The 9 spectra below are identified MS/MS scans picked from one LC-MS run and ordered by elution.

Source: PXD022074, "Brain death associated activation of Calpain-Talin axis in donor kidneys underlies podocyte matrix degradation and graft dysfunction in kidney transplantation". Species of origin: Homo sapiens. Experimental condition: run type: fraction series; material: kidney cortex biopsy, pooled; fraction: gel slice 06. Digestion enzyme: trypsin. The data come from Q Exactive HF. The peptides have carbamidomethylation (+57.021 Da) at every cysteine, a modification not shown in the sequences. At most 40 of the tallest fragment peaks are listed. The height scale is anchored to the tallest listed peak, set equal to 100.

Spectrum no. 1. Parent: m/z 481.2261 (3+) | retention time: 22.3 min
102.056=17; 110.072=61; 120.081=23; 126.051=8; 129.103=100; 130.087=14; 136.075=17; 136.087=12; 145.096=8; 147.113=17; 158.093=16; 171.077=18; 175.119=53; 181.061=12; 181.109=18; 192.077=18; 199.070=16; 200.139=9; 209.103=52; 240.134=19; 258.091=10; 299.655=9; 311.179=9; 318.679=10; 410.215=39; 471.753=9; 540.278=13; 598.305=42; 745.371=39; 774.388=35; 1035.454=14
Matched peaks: {"y1": 175.119, "y4": 540.278, "y6": 774.388, "b2": 209.103, "y1-NH3": 158.093, "a2": 181.109, "immonium H": 110.072, "immonium Y": 136.075}
Proposed sequence: AHTPCTPHTTYR - 0.90
Theoretical neutral mass: 1440.6568 Da; Precursor error: -0.3 ppm; Explained intensity: 36%

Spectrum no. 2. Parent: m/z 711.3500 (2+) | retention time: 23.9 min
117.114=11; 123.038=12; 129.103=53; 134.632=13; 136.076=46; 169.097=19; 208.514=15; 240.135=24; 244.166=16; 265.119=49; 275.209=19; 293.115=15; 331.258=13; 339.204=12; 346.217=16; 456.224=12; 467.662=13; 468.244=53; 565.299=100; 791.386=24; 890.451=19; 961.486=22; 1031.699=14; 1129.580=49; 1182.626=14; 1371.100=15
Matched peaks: {"y2": 275.209, "y7": 791.386, "y8": 890.451, "y9": 961.486, "y11": 1129.580, "y11++": 565.299, "b2": 293.115, "y1-H2O": 129.103, "a2": 265.119, "int PA": 169.097, "int PAA": 240.135, "int PAAV": 339.204, "immonium Y": 136.076}
Proposed sequence: YEPAAVSEQGDKK - 0.90
Theoretical neutral mass: 1420.6834 Da; Precursor error: +1.4 ppm; Explained intensity: 67%

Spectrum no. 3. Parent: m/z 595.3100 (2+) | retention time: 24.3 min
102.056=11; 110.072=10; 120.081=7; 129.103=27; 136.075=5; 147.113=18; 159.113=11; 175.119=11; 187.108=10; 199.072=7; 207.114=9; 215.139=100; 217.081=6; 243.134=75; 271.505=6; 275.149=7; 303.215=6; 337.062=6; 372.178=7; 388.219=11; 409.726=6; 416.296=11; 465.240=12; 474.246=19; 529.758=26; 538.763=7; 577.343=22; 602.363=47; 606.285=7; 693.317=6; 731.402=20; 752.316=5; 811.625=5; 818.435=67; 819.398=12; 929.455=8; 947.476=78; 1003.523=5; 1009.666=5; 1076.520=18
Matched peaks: {"y1": 147.113, "y2": 303.215, "y3": 416.296, "y5": 602.363, "y6": 731.402, "y7": 818.435, "y7++": 409.726, "y8": 947.476, "y8++": 474.246, "y9": 1076.520, "y9++": 538.763, "b2": 243.134, "b3": 372.178, "y1-H2O": 129.103, "y8-H2O": 929.455, "y8-H2O++": 465.240, "y9-H2O++": 529.758, "a2": 215.139, "int ES-H2O": 199.072, "int ES": 217.081, "immonium E": 102.056}
Proposed sequence: LEESEGELRK - 0.90
Theoretical neutral mass: 1188.5986 Da; Precursor error: +5.7 ppm; Explained intensity: 78%

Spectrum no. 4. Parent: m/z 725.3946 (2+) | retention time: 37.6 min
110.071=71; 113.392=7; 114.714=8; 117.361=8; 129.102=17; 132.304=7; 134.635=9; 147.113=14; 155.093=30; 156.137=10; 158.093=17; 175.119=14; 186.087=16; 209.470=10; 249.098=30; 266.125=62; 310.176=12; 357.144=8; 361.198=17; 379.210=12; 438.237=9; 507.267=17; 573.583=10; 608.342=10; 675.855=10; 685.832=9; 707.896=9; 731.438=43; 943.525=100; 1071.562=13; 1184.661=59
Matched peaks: {"y1": 175.119, "y7": 731.438, "y9": 943.525, "y11": 1184.661, "b2": 266.125, "b3": 379.210, "b4": 507.267, "y1-NH3": 158.093, "b2-NH3": 249.098, "b3-H2O": 361.198, "immonium H": 110.071}
Proposed sequence: HQLQPDGSLVISR - 0.90
Theoretical neutral mass: 1448.7736 Da; Precursor error: +0.7 ppm; Explained intensity: 66%

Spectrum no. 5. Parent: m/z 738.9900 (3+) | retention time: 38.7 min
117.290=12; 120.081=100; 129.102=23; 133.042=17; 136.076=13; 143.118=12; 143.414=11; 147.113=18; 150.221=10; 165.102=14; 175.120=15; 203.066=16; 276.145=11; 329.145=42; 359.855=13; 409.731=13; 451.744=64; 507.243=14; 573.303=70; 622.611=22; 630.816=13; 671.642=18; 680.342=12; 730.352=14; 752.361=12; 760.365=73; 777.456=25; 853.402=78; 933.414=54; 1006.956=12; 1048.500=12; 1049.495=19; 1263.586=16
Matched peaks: {"y1": 175.120, "y8++": 451.744, "y10++": 573.303, "y11++": 630.816, "y12++": 680.342, "y13++": 760.365, "y14++": 853.402, "y15++": 933.414, "y16++": 1006.956, "y16+++": 671.642, "b2": 203.066, "immonium F": 120.081, "immonium C(cam)": 133.042}
Proposed sequence: SDFCWCVDKDGREVQGTR - 0.90
Theoretical neutral mass: 2213.9582 Da; Precursor error: -4.5 ppm; Explained intensity: 62%

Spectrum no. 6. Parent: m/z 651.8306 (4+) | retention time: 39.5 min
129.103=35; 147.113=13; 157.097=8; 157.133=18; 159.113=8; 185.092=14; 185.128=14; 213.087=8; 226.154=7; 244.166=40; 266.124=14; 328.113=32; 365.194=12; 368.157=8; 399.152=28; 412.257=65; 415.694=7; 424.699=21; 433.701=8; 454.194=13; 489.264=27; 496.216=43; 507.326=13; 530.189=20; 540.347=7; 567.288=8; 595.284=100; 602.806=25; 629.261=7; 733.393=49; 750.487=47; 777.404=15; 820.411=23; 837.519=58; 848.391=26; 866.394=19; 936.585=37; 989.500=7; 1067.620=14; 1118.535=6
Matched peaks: {"y1": 147.113, "y2": 244.166, "y4": 412.257, "y5": 540.347, "y7": 750.487, "y8": 837.519, "y9": 936.585, "y10": 1067.620, "y14++": 733.393, "y14+++": 489.264, "y16++": 820.411, "b3": 368.157, "b4": 496.216, "b5": 595.284, "b8": 866.394, "b8++": 433.701, "y1-H2O": 129.103, "y2-H2O": 226.154, "b2-H2O": 213.087, "b8-H2O": 848.391, "b8-H2O++": 424.699, "a5": 567.288, "int PS-CO": 157.097, "int PS": 185.092, "int HQ": 266.124, "int PDD": 328.113, "int HQV": 365.194, "int PDDA": 399.152, "int PLKPA": 507.326, "int PDDAM": 530.189, "int PDDAMV": 629.261}
Proposed sequence: TEHQVPSSVSSPDDAMVSPLKPAPK - 0.99
Theoretical neutral mass: 2603.2901 Da; Precursor error: +1.2 ppm; Explained intensity: 88%

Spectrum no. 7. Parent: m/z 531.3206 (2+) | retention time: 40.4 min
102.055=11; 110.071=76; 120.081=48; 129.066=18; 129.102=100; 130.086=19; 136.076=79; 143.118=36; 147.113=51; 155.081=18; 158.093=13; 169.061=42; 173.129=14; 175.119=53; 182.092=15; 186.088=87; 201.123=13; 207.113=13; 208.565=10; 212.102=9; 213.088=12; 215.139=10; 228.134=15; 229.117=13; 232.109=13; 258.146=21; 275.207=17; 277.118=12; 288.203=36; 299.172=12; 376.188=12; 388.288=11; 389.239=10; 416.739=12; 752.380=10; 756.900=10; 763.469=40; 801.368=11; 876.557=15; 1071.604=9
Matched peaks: {"y1": 147.113, "y2": 275.207, "y3": 388.288, "y6": 763.469, "y7": 876.557, "b2": 186.088, "b3": 299.172, "y1-H2O": 129.102, "y1-NH3": 130.086, "b2-NH3": 169.061, "a2": 158.093, "int VEF": 376.188, "immonium E": 102.055, "immonium F": 120.081}
Proposed sequence: GQLVEFLKK - 0.99
Theoretical neutral mass: 1060.6281 Da; Precursor error: -1.3 ppm; Explained intensity: 46%

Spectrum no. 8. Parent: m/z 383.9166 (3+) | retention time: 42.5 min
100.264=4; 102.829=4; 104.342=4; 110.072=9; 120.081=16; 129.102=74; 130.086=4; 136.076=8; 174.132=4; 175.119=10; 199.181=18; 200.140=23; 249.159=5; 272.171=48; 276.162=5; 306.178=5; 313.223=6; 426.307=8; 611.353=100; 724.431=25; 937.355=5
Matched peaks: {"y1": 175.119, "y2": 272.171, "y5": 611.353, "y5++": 306.178, "y6": 724.431, "b4": 426.307, "a2": 199.181, "int AK": 200.140, "int LAK": 313.223}
Proposed sequence: ILAKLPIEPR - 0.90
Theoretical neutral mass: 1148.7281 Da; Precursor error: -0.1 ppm; Explained intensity: 63%

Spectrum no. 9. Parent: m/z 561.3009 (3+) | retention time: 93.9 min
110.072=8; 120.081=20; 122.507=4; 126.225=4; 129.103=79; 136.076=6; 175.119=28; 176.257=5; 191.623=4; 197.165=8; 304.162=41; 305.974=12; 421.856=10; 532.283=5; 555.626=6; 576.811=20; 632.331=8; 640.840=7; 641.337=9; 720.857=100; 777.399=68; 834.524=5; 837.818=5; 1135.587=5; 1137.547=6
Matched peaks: {"y1": 175.119, "y2": 304.162, "y9++": 576.811, "y10++": 640.840, "y11++": 720.857, "y12++": 777.399, "y9-NH3": 1135.587, "y10-NH3++": 632.331, "precursor-NH3+++": 555.626, "immonium F": 120.081, "y10++ isotope": 641.337}
Proposed sequence: KLCQGLFFRVEER - 0.99
Theoretical neutral mass: 1680.8770 Da; Precursor error: +2.3 ppm; Explained intensity: 66%